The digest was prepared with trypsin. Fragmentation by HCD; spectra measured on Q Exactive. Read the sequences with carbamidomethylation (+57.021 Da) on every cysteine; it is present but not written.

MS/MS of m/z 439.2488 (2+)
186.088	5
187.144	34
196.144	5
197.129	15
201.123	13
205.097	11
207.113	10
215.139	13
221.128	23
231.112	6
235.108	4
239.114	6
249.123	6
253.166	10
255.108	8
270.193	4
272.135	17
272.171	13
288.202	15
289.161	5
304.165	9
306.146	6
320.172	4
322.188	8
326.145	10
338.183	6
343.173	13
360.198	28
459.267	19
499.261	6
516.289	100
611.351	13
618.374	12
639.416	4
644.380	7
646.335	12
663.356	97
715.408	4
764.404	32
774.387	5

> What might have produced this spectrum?
LTFGVANR (0.99)

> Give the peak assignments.
int. AN: 186.088
a2: 187.144
b2-H2O: 197.129
int. FG: 205.097
b2: 215.139
int. TF-CO: 221.128
int. TF-H2O: 231.112
int. TF: 249.123
y2-NH3: 272.135
y2: 289.161
int. FGV: 304.165
int. TFG: 306.146
y3-NH3: 343.173
y3: 360.198
y4: 459.267
y5-NH3: 499.261
y5: 516.289
y6-NH3: 646.335
y6: 663.356
y7: 764.404

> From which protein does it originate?
Leucine-rich repeat protein (LRRP) (LMXM_17_0900, E9AR63), residues 269 to 276.

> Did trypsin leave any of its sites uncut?
Zero missed sites.